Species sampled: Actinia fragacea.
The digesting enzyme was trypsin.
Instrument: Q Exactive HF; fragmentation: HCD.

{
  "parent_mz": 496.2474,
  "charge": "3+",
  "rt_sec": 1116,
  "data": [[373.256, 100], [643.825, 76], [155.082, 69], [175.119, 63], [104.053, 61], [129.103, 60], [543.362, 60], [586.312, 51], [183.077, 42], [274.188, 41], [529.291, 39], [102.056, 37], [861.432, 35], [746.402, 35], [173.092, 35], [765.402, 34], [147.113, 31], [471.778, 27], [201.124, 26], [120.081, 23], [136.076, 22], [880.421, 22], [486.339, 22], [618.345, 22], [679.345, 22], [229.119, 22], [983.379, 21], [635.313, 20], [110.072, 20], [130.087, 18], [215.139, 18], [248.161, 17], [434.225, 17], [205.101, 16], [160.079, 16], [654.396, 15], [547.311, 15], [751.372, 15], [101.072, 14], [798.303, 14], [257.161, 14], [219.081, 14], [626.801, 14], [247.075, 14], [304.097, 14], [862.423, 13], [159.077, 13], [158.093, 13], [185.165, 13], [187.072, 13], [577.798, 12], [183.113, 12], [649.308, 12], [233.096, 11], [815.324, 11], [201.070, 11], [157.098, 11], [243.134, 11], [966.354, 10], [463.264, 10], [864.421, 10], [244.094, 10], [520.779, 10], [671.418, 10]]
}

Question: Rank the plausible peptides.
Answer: EADNDRDQGLVVR (99%)

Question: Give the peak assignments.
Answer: y_1 +R 175.119; y_2 +V 274.188; y_3 +V 373.256; y_4 +L 486.339; y_5 +G 543.362; y_6 +Q 671.418; y_8++ +RD 471.778; y_9++ +D 529.291; y_10++ +N 586.312; y_11++ +D 643.825; y_12++ +A 679.345; y_1-NH3 158.093; y_2-NH3 257.161; y_6-NH3 654.396; y_8-NH3++ 463.264; y_9-NH3++ 520.779; y_10-NH3++ 577.798; y_11-NH3++ 635.313; b_2-H2O 183.077; b_7-H2O 798.303; b_9-H2O 983.379; a_1 102.056; a_2 173.092; AD-CO internal 159.077; AD internal 187.072; DQ internal 244.094; imm(Q) 101.072

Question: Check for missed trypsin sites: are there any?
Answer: After R6; 1 in total.